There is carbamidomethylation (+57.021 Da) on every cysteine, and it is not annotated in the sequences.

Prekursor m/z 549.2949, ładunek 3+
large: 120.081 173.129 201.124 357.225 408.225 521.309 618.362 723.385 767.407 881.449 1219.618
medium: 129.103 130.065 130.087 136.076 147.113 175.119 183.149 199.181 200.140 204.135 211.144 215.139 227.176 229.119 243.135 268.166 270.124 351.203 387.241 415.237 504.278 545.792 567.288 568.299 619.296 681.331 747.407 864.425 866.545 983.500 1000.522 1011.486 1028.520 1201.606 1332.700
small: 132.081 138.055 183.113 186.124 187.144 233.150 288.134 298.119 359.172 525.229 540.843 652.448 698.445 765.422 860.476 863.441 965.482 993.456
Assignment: KAQDLT(fo)FIQQRNR (prob. 0.20) or LVSVSADNISVWDLK (prob. 0.15)
The fragments do not clearly separate these candidates.
Observed mass: 1644.863 Da
Annotation, taking the likeliest candidate:
120.08: imm(F)
175.12: y1
183.11: b2-NH3
200.14: b2
545.79: y8^2
1201.61: b10

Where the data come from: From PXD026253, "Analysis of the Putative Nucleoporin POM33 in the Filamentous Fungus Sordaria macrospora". This one is from Sordaria macrospora. Mycelium grown 3 d in liquid BMM; anti-TagRFP-T immunoprecipitation on Protein G Dynabeads; SDS-PAGE, lanes cut into 4 pieces, tryptic in-gel digestion, C18 StageTips; nanoLC C18 94 min gradient, Q Exactive HF, top10 HCD DDA; MaxQuant LFQ. Recorded for this sample: material: mycelium; medium: biomalt maize medium (BMM), liquid; time: 3 days growth; extract: anti-TagRFP-T pulldown, in-gel tryptic digest. Peptides were generated by digestion with trypsin. Recorded on Q Exactive HF. Charge deconvolution was applied to those fragments whose charge was readable.